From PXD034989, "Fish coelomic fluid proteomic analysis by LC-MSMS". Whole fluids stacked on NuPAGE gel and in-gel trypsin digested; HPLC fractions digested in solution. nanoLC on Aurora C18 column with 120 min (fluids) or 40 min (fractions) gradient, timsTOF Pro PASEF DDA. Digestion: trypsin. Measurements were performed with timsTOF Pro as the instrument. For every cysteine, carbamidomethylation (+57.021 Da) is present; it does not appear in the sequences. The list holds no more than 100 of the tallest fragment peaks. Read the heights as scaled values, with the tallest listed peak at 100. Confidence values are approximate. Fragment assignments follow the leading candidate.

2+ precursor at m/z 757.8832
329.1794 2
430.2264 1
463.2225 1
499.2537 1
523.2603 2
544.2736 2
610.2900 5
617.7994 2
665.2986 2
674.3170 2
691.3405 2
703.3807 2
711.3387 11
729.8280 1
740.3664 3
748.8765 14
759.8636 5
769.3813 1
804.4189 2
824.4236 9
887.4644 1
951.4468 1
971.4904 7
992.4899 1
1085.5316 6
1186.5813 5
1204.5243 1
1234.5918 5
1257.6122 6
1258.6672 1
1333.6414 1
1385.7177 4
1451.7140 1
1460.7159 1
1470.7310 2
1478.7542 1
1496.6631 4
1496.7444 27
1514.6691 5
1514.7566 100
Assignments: y4 = 523.2603, y5 +S = 610.2900, y6 +T = 711.3387, y7 +L = 824.4236, y8 +F = 971.4904, y9 +N = 1085.5316, y10 +T = 1186.5813, y11 +A = 1257.6122, y12 +K = 1385.7177, b3 +EKA = 329.1794, b4 +T = 430.2264, b5 +N = 544.2736, b6 +F = 691.3405, b7 +L = 804.4189, b9 +TS = 992.4899, b6-NH3 = 674.3170, b8-H2O = 887.4644, precursor-H2O^2 = 748.8765, precursor = 1514.7566
Potential peptides:
* EKATNFLTSGYQR (0.99)
Modifications: none
Formula: C66H103N19O22
Monoisotopic mass: 1513.7525 Da
Error: -0.4 ppm
Share of listed intensity explained: 72%
Backbone bonds with an ion: 9 of 12
Order not fixed by the main ion series: G10-R13